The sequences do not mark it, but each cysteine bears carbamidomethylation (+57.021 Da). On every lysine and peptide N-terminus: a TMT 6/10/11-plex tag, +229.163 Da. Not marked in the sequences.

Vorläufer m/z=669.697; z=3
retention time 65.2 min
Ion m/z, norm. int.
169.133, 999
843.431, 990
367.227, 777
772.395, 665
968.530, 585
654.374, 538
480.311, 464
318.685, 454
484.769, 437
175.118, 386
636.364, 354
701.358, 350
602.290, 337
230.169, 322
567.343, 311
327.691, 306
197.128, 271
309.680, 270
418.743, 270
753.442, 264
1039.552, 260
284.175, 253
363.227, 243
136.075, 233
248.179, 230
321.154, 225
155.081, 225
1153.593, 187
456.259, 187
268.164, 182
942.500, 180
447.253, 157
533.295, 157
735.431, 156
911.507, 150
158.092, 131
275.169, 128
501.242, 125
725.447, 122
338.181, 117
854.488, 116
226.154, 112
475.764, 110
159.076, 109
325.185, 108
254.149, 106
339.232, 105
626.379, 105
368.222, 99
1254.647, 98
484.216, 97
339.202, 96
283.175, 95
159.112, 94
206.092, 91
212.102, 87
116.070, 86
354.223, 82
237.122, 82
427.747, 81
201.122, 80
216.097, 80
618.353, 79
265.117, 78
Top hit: HISSVTGGPVAAVTYYR
Est. probability: 99%
Chemical formula: C88[13C]4H144N23[15N]O26 | Matched intensity: 91% | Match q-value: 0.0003 | Observed mass: 2006.069 Da
Peak labels: 136.075 -> imm. Y, 155.081 -> internal GP, 158.092 -> y1-NH3, 159.076 -> internal TG, 169.133 -> internal PV-CO, 175.118 -> y1, 197.128 -> internal PV, 201.122 -> internal IS, 212.102 -> internal GGP, 216.097 -> internal TGG, 230.169 -> tag ion, 237.122 -> internal TY-CO, 254.149 -> internal GPV, 265.117 -> internal TY, 268.164 -> internal PVA, 275.169 -> b3-H2O++, 284.175 -> b3++, 318.685 -> b4-H2O++, 321.154 -> y2-NH3, 325.185 -> internal GPVA, 327.691 -> b4++, 338.181 -> y2, 339.202 -> internal PVAA, 339.232 -> a1, 367.227 -> b1, 368.222 -> b5-H2O++, 418.743 -> b6-H2O++, 427.747 -> b6++, 447.253 -> b7-H2O++, 456.259 -> b7++, 475.764 -> b8-H2O++, 480.311 -> b2, 484.216 -> y3-NH3, 484.769 -> b8++, 501.242 -> y3, 533.295 -> b9++, 567.343 -> b3, 602.290 -> y4, 618.353 -> b11++, 626.379 -> a4, 636.364 -> b4-H2O, 654.374 -> b4, 701.358 -> y5, 725.447 -> a5, 735.431 -> b5-H2O, 753.442 -> b5, 772.395 -> y6, 843.431 -> y7, 854.488 -> b6, 911.507 -> b7, 942.500 -> y8, 968.530 -> b8, 1039.552 -> y9, 1153.593 -> y11, 1254.647 -> y12

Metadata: Source species: Mus musculus. Protease: trypsin. The measurements used Q Exactive Plus as the mass spectrometer and HCD for fragmentation.